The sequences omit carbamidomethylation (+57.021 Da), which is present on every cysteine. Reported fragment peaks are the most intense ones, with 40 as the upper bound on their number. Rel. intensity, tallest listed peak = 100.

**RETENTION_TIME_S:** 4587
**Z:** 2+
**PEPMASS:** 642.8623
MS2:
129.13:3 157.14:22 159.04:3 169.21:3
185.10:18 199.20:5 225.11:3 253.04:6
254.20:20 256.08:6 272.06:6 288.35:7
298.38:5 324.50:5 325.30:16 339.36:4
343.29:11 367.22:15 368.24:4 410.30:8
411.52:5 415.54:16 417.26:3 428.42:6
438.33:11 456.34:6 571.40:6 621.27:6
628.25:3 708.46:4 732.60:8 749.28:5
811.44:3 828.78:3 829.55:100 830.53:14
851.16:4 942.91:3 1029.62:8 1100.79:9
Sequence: ALASLPSLDELR, 99%
Elemental formula: C56H97N15O19
Mass error: +1.2 ppm
Intensity explained: 67%
Cleavages seen: 7 of 11
Taxon: Methylorubrum extorquens
Observed mass: 1283.710 Da
Peak assignments: a2 or y1-H2O = 157.14, b2 = 185.10, b3 = 256.08, y2 = 288.35, b4-H2O = 325.30, b4 = 343.29, y7++ = 415.54, y3 = 417.26, a5 = 428.42, b5-H2O = 438.33, b5 = 456.34, y6 = 732.60, y7-H2O = 811.44, y7 = 829.55, y7 13C = 830.53, y9 = 1029.62, y10 = 1100.79

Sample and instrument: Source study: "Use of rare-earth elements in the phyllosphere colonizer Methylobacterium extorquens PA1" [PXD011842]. Derived from Methylorubrum extorquens PA1. Recorded for this sample: strain: PA1; material: bacterial cells. Proteolysis was carried out with trypsin. Instrument = Orbitrap Fusion; fragmentation = HCD. Fragments were measured at unit resolution, so match them within 0.5 m/z.